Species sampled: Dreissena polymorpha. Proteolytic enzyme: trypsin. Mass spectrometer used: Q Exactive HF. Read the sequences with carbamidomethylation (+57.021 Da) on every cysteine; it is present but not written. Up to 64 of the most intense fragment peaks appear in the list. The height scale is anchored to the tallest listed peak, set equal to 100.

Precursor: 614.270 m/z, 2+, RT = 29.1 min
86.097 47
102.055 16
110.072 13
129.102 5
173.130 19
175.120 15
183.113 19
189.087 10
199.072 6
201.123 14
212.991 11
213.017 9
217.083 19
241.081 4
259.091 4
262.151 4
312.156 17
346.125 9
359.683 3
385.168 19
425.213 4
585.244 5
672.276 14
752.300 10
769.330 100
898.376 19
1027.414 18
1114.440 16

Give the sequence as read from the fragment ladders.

The uncharged mass of the precursor at m/z 614.270 (2+) is 1226.525 Da.

y ions: C-terminus first, starting mass water plus a proton (19.018):
y1 175.120: +156.102 = R
y2 262.151: +87.031 = S
y3 425.213: +163.062 = Y
y4 585.244: +160.031 = C(+57.02)
y5 672.276: +87.032 = S
y6 769.330: +97.054 = P
y7 898.376: +129.046 = E
y8 1027.414: +129.038 = E
y9 1114.440: +87.026 = S
Gap from the last y ion to MH+: 113.09 = L/I

Peptide matched to the spectrum: LSEEPSCYSR, computed mass 1226.524 Da. These steps cannot tell L from I.

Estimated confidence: 0.99
Labelled peaks:
| m/z | ion |
|---|---|
| 86.10 | immonium L/I |
| 102.06 | immonium E |
| 173.13 | a2 |
| 175.12 | y1 |
| 183.11 | b2-H2O |
| 189.09 | internal SE-CO |
| 199.07 | internal SE-H2O |
| 201.12 | b2 |
| 217.08 | internal SE |
| 241.08 | internal EE-H2O |
| 259.09 | internal EE |
| 262.15 | y2 |
| 312.16 | b3-H2O |
| 346.13 | internal SEE |
| 385.17 | y6++ |
| 425.21 | y3 |
| 585.24 | y4 |
| 672.28 | y5 |
| 752.30 | y6-NH3 |
| 769.33 | y6 |
| 898.38 | y7 |
| 1027.41 | y8 |
| 1114.44 | y9 |